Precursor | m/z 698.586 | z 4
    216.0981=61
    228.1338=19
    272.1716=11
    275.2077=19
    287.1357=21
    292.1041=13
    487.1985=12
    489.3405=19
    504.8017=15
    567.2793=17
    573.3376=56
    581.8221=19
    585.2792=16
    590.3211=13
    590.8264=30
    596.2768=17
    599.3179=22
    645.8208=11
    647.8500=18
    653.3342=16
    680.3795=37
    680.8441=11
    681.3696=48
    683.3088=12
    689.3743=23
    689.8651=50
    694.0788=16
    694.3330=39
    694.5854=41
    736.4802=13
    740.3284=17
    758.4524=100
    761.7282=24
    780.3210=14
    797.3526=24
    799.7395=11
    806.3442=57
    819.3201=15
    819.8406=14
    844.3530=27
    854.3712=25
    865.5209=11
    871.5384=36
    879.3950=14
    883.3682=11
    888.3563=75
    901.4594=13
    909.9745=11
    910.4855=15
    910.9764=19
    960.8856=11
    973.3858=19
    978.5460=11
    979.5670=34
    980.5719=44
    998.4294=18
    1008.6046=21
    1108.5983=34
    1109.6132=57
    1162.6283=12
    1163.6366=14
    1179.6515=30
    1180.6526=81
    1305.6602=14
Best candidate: GVAMNPVEHPFGGGNH(ox)QHIGKPSTIR with a calcium ion in place of two protons (+37.947 Da) (unlocalised)
Assignment confidence: 0.20
Other contenders: GVAMNPVEHP(ox)FGGGNHQHIGKPSTIR plus a calcium ion in place of two protons (+37.947 Da), site not determined 0.15; GVAM(ox)NPVEHPFGGGNHQHIGKPSTIR + a calcium ion in place of two protons (+37.947 Da) (site open) 0.05; something else 0.60
These differ only in where the modification sits.
Explained peaks for the first candidate:
228.1338  b3
487.1985  b9++
504.8017  y9++
573.3376  y5
694.0788  prec-H2O++++
694.3330  prec-NH3++++
694.5854  prec-NH3++++ 13C
740.3284  b21+++
758.4524  y7
819.3201  b16-H2O++
871.5384  y8
883.3682  b17-H2O++
901.4594  y17-NH3++
909.9745  y17++
960.8856  b18++
973.3858  b9
1008.6046  y9

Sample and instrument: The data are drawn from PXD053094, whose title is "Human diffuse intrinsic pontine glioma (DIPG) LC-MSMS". The origin of the sample is Homo sapiens. Conditions of this sample: material: anti-Flag immunoprecipitate from whole-cell lysate; extract: Flag affinity pull-down, SDS-PAGE gel bands. Protease: trypsin. The instrument in this experiment was Q Exactive HF; ions were fragmented by HCD.